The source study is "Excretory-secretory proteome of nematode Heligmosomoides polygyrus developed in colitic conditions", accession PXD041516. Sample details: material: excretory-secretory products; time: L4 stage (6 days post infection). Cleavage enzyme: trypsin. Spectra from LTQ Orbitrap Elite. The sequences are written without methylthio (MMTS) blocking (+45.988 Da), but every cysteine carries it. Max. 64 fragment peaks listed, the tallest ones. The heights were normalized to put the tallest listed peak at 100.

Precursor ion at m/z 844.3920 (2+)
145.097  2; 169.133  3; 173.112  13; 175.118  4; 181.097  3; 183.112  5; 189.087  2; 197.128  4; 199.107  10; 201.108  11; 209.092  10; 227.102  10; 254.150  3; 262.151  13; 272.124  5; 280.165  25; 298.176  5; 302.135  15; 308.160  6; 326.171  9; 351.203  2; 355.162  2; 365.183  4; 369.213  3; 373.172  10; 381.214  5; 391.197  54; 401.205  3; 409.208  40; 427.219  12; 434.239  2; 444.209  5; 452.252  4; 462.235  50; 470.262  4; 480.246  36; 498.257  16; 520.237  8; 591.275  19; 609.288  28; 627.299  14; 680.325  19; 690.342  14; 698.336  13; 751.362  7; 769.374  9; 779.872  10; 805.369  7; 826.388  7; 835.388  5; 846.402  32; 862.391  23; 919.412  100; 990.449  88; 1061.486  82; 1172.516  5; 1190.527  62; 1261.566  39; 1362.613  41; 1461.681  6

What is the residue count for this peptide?
Number of residues: 17.

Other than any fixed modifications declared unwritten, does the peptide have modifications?
Modifications to report: none.

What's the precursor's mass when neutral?
First m/z − 1.00728, then × 2: 1686.769 Da.

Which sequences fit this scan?
EPVTAEAAGGDVAEESR
Probability: 99%

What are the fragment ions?
| m/z | ion |
|---|---|
| 169.133 | internal-PV-CO |
| 175.118 | y1+ |
| 197.128 | internal-PV |
| 199.107 | a2+ |
| 209.092 | b2-H2O+ |
| 227.102 | b2+ |
| 262.151 | y2+ |
| 272.124 | internal-AEA |
| 298.176 | a3+ |
| 302.135 | internal-TAE |
| 308.160 | b3-H2O+ |
| 326.171 | b3+ |
| 369.213 | internal-PVTA |
| 373.172 | internal-TAEA |
| 391.197 | y3+ |
| 401.205 | internal-VTAE |
| 409.208 | b4-H2O+ |
| 427.219 | b4+ |
| 470.262 | a5+ |
| 480.246 | b5-H2O+ |
| 498.257 | b5+ |
| 520.237 | y4+ |
| 591.275 | y5+ |
| 609.288 | b6-H2O+ |
| 627.299 | b6+ |
| 680.325 | b7-H2O+ |
| 690.342 | y6+ |
| 698.336 | b7+ |
| 751.362 | b8-H2O+ |
| 769.374 | b8+ |
| 779.872 | y16++ |
| 805.369 | y7+ |
| 826.388 | b9+ |
| 835.388 | precursor-H2O++ |
| 862.391 | y8+ |
| 919.412 | y9+ |
| 990.449 | y10+ |
| 1061.486 | y11+ |
| 1172.516 | y12-H2O+ |
| 1190.527 | y12+ |
| 1261.566 | y13+ |
| 1362.613 | y14+ |
| 1461.681 | y15+ |

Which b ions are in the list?
b2, b3, b4, b5, b6, b7, b8 and b9.

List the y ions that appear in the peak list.
y1, y2, y3, y4, y5, y6, y7, y8, y9, y10, y11, y12, y13, y14, y15 and y16.